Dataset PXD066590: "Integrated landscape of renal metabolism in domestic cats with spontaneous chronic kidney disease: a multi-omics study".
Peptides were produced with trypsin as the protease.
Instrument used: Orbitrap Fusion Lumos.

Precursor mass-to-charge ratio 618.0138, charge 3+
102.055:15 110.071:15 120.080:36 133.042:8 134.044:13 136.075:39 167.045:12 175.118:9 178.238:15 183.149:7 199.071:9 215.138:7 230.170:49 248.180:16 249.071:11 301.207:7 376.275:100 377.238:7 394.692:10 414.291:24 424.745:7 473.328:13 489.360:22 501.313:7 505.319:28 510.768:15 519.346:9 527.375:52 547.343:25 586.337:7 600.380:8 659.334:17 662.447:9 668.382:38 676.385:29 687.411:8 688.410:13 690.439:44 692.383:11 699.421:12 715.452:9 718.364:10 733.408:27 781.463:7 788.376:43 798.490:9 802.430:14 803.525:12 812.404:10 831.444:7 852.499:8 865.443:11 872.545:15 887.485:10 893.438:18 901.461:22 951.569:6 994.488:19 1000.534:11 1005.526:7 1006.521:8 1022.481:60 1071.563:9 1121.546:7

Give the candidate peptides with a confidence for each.
(+229.16)-DWQEIVALYEK(+229.16) (confidence 0.99)

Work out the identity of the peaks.
y1 at 376.275 | intact tag at 230.170 | b4 at 788.376 | imm Y at 136.075 | y3 at 668.382 | y2 at 505.319 | b5 at 901.461 | b3 at 659.334 | imm E at 102.055 | b6 at 1000.534 | b7 at 1071.563 | y5 at 852.499 | y4 at 781.463 | y6 at 951.569

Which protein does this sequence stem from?
CDK5 regulatory subunit associated protein 3 (CDK5RAP3, A0ABI8AJ81), residues 96 to 106.

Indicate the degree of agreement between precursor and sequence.
The calculated m/z equals 618.0134; accordingly, the error equals +0.6 ppm.

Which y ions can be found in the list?
y1, y2, y3, y4, y5 and y6.

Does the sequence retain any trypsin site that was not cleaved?
No.